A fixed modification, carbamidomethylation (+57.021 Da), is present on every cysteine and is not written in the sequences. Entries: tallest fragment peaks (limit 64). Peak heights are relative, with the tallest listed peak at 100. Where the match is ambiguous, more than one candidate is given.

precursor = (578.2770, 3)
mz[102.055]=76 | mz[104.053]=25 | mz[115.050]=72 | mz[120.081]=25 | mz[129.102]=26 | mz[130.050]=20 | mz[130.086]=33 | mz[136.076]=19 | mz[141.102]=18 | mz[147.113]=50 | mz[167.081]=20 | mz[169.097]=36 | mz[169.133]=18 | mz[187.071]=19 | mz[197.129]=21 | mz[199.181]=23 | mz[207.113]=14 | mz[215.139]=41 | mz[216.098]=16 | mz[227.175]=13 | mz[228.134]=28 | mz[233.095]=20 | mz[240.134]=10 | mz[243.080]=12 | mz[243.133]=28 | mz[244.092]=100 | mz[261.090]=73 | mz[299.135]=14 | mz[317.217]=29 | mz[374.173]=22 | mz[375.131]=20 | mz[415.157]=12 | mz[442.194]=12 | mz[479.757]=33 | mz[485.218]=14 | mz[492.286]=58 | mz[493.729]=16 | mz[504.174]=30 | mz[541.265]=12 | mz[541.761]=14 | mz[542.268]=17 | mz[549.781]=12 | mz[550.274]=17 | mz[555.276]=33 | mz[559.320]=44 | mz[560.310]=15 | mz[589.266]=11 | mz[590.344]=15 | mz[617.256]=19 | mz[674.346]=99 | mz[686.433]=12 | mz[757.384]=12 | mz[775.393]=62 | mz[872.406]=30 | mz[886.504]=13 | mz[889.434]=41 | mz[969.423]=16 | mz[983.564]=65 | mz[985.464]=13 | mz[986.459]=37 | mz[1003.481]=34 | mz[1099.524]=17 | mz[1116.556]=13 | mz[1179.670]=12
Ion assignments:
  102.055 imm(E)
  104.053 imm(M)
  115.050 b2
  129.102 y1-H2O
  130.086 y1-NH3
  147.113 y1
  187.071 internal-GE
  199.181 internal-IL-CO
  215.139 internal-EI-CO
  216.098 a3
  227.175 internal-IL
  228.134 internal-LN
  233.095 internal-EM-CO
  243.080 internal-EM-H2O
  243.133 internal-EI
  244.092 b3
  261.090 internal-EM
  317.217 y3
  374.173 internal-MEI
  375.131 b4
  415.157 internal-DNQG
  493.729 y9-NH3^2+
  504.174 b5
  549.781 y10-H2O^2+
  550.274 y10-NH3^2+
  559.320 y5
  589.266 a6
  617.256 b6
  674.346 y6
  757.384 y7-H2O
  775.393 y7
  872.406 y8-NH3
  889.434 y8
  985.464 y9-H2O
  986.459 y9-NH3
  1003.481 y9
  1099.524 y10-NH3
  1116.556 y10
Match: GGEMEILNNTDNQGIK 99%
Mods: none
Precursor mass error: -0.3 ppm
Protein match: Ras GTPase-activating-like protein IQGAP2 (IQGAP2, Q13576)
Position in protein: 857-872
Neutral mass: 1731.809 Da
Residues whose order the peaks leave open: N12-Q13, G14-I15

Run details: Organism: Homo sapiens. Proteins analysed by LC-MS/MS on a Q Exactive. The digesting enzyme was trypsin. Ions fragmented via HCD.